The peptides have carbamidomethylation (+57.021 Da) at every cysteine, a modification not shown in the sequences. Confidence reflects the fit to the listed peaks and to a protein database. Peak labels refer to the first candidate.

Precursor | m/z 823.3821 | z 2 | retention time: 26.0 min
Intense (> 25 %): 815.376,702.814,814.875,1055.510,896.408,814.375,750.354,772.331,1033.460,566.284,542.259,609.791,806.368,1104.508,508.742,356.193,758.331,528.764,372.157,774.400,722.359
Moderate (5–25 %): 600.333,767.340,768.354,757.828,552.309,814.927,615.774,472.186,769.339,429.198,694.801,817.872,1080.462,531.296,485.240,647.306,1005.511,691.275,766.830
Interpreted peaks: {"566.284": "y4+", "896.408": "y7+", "1033.460": "y8+", "1104.508": "y9+", "702.814": "y12++", "766.830": "y13++", "356.193": "b3+", "542.259": "b5+", "750.354": "b7+", "1080.462": "b10+", "757.828": "y13-H2O++", "758.331": "y13-NH3++", "722.359": "a7+", "814.375": "p-H2O++", "814.875": "p-NH3++", "815.376": "p-NH3++ 13C"}
ID: LQNADAHSQDYVER, 99%
Mods: none | Error: +0.3 ppm | Matched intensity: 56% | Cleavages seen: 7 of 13 | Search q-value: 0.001 | Precursor neutral mass: 1644.750 Da

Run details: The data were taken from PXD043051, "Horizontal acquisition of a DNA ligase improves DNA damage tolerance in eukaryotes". Sample origin: Adineta vaga. Proteins were cut into peptides with trypsin. Analysis was carried out on timsTOF Pro.